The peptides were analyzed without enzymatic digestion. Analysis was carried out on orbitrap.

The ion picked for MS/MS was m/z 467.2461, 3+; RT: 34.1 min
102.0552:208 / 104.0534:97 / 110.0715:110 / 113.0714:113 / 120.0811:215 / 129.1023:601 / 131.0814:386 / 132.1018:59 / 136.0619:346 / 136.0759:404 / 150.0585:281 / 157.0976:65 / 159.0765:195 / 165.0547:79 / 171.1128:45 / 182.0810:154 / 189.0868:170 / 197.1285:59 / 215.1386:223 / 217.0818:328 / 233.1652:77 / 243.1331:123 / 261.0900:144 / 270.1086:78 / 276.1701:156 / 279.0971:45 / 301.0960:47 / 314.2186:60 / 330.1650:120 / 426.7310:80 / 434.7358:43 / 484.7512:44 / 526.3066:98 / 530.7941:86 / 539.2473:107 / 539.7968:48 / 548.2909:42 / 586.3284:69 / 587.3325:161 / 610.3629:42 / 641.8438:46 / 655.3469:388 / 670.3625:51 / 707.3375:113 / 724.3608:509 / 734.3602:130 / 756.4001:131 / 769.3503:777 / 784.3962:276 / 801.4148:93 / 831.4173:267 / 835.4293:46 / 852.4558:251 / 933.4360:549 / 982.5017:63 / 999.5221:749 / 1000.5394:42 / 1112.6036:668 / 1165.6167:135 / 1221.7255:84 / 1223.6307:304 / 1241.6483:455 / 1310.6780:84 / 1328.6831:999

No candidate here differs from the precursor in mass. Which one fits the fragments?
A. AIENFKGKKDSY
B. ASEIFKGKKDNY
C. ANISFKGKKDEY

B, namely ASEIFKGKKDNY. Matched fragment ions of the b and y series: 2 for A, 10 for B and 2 for C.

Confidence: very strong, 99%
Fragment annotation: 102.0552 [Imm-E]; 120.0811 [Imm-F]; 131.0814 [a2]; 136.0759 [Imm-Y]; 159.0765 [b2]; 182.0810 [y1]; 189.0868 [SE-CO internal]; 215.1386 [EI-CO internal]; 217.0818 [SE internal]; 243.1331 [EI internal]; 270.1086 [b3-H2O]; 276.1701 [FK internal]; 279.0971 [y2-NH3]; 314.2186 [KGK internal]; 330.1650 [SEI internal]; 426.7310 [y7++]; 539.2473 [y4]; 548.2909 [y9-NH3++]; 707.3375 [y6-NH3]; 724.3608 [y6]; 835.4293 [y7-NH3]; 852.4558 [y7]; 982.5017 [y8-NH3]; 999.5221 [y8]; 1112.6036 [y9]; 1223.6307 [y10-H2O]; 1241.6483 [y10]; 1310.6780 [y11-H2O]; 1328.6831 [y11]